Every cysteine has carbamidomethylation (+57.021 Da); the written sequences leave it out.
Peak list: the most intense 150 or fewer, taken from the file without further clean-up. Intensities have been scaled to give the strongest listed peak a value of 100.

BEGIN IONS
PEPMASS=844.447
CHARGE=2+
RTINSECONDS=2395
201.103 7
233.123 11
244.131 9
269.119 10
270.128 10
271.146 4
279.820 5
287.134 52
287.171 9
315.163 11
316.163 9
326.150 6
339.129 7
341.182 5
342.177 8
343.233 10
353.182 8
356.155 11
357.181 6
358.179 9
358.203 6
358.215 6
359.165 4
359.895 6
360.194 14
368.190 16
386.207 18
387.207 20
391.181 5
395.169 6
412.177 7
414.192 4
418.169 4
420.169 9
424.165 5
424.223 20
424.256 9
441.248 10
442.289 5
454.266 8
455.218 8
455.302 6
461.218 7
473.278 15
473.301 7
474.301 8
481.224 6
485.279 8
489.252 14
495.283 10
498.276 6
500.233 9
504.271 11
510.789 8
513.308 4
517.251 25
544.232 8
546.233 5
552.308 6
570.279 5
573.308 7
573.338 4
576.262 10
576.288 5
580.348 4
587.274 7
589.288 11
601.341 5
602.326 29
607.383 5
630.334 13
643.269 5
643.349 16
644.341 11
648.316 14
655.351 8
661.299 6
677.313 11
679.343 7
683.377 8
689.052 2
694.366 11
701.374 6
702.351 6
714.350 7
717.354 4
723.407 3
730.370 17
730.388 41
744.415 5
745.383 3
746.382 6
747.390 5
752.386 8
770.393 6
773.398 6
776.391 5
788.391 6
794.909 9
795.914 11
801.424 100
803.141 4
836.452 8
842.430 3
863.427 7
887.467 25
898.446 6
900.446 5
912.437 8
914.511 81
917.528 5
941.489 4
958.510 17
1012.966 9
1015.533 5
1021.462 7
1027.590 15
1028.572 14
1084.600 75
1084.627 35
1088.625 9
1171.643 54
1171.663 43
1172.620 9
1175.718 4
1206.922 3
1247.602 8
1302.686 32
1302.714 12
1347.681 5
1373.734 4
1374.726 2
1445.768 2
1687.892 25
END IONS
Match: VSGAAMSGLLAQELQGR
Estimated probability: 0.99
Next best: none found
Theoretical neutral mass: 1686.8723 Da | Explained intensity: 45% | Protein's organism: Caulobacter vibrioides | Precursor neutral mass: 1686.879 Da
Ions assigned: 360.19 (y3); 473.28 (y4); 602.33 (y5); 730.39 (y6); 801.42 (y7); 914.51 (y8); 1027.59 (y9); 1084.60 (y10); 1171.64 (y11); 1302.69 (y12); 1373.73 (y13); 794.91 (y16^2+); 244.13 (b3); 315.16 (b4); 386.21 (b5); 517.25 (b6); 661.30 (b8); 887.47 (b10); 958.51 (b11); 368.19 (b5-18); 287.17 (a4); 489.25 (a6); 1687.89 (prec); 287.13 (internal SGAA); 1374.73 (y13 isotope)

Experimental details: This sample is of Caulobacter vibrioides NA1000 origin. The digest was prepared with trypsin. The instrument in this experiment was timsTOF Pro.